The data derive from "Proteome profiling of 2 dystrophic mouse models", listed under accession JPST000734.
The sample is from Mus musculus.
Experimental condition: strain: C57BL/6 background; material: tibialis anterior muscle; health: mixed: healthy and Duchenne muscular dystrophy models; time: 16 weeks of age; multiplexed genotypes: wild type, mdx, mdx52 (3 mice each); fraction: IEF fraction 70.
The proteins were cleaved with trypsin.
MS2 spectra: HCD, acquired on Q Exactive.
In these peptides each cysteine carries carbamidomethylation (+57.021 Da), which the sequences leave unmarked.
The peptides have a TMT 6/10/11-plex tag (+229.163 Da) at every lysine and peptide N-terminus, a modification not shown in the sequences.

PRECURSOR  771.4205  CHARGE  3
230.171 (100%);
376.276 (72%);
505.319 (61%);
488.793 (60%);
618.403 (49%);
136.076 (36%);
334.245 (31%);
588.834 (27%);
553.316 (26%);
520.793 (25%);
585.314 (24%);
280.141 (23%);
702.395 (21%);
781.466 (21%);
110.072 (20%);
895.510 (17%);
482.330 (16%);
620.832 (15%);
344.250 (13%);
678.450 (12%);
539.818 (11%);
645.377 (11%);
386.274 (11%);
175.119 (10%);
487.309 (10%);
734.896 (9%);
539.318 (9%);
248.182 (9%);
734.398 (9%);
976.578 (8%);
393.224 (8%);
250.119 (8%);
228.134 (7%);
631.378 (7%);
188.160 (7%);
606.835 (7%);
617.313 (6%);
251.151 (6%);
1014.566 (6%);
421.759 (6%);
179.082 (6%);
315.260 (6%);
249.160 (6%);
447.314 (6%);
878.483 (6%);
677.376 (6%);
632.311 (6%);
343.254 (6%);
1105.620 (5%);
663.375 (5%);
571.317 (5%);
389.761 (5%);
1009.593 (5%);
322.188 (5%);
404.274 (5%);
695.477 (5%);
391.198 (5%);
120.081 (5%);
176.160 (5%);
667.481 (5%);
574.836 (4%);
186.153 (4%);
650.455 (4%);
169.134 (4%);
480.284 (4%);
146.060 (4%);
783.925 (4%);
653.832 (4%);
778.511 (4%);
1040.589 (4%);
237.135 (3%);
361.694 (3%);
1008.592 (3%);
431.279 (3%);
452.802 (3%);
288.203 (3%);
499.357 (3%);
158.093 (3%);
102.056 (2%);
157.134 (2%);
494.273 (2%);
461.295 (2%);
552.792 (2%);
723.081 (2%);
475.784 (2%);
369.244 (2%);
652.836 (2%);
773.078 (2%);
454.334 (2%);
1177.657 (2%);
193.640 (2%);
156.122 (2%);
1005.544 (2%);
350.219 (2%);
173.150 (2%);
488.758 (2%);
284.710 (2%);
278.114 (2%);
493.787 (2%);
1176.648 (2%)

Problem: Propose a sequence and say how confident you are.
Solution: RLPVM(ox)M(ox)DEALNYLEK
Estimated probability: 0.99

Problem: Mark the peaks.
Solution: [(102.056, "immonium E"), (136.076, "immonium Y"), (193.640, "b1(2+)"), (230.171, "intact tag"), (376.276, "y1"), (386.274, "b1"), (391.198, "internal LNY"), (421.759, "b5(2+)"), (482.330, "b2-NH3"), (487.309, "y2-H2O"), (499.357, "b2"), (505.319, "y2"), (552.792, "b7(2+)"), (617.313, "b8(2+)"), (618.403, "y3"), (652.836, "b9(2+)"), (667.481, "a4"), (678.450, "b4-NH3"), (695.477, "b4"), (778.511, "b5-CH4SO"), (781.466, "y4"), (878.483, "y5-NH3"), (895.510, "y5"), (1008.592, "y6")]

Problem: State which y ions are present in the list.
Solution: y1, y2, y3, y4, y5 and y6.

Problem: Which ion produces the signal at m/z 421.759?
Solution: m/z 421.759 is b5(2+): the first 5 residues (RLPVM), charge 2+.

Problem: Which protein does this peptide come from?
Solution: Dolichyl-phosphate beta-glucosyltransferase (Alg5, Q9DB25), residues 79 to 93.

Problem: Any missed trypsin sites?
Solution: Cleavage did not occur after R1; the total is 1.